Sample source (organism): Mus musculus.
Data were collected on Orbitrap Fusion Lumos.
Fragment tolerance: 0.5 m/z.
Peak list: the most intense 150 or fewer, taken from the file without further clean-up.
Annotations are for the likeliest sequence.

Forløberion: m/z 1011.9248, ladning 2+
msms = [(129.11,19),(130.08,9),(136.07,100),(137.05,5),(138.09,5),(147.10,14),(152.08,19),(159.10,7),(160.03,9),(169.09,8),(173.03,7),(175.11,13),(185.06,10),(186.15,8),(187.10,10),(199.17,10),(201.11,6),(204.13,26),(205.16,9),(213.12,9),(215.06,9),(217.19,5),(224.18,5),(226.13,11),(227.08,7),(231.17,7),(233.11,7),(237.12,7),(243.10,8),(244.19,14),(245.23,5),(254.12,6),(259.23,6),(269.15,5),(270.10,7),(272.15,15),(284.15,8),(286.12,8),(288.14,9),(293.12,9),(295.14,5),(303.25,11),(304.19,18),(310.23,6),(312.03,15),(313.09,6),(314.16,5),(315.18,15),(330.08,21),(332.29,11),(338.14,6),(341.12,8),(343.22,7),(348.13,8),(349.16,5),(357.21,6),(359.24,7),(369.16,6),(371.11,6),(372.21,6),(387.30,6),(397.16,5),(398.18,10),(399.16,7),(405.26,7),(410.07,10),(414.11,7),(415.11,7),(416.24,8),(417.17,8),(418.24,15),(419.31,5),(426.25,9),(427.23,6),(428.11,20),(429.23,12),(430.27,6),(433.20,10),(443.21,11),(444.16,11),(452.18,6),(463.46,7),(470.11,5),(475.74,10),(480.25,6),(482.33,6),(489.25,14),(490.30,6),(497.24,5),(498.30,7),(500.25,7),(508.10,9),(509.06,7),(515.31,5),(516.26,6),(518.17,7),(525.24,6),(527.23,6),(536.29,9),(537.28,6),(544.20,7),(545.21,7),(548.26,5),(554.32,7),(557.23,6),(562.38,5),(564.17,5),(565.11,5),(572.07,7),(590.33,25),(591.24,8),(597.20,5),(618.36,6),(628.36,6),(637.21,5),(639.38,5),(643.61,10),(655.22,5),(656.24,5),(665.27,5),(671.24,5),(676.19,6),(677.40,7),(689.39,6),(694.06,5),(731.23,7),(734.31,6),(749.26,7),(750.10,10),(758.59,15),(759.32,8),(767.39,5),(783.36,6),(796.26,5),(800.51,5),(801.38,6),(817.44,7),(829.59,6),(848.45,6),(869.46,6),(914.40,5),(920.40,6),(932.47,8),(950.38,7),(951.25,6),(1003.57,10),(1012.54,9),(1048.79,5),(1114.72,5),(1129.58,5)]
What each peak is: 147.10 is y1, 204.13 is y2, 303.25 is y3, 418.24 is y4, 489.25 is y5, 590.33 is y6, 689.39 is y7, 817.44 is y8, 932.47 is y9, 233.11 is b2, 348.13 is b3, 129.11 is y1-H2O, 187.10 is y2-NH3, 215.06 is b2-H2O, 330.08 is b3-H2O, 417.17 is b4-H2O, 564.17 is b5-H2O, 665.27 is b6-H3PO4, 554.32 is a5, 419.31 is y4 isotope, 490.30 is y5 isotope, 591.24 is y6 isotope
Likeliest peptide: MTDSFT[+79.9663]EQADQVTADVGK
Probability: 0.40
Other contenders: MTDS[+79.9663]FTEQADQVTADVGK [0.30]; MT[+79.9663]DSFTEQADQVTADVGK [0.25]
These differ only in where the modification sits.
Source protein: Dihydropteridine reductase (Qdpr, Q8BVI4)
Location: 53-70
Organism: Mus musculus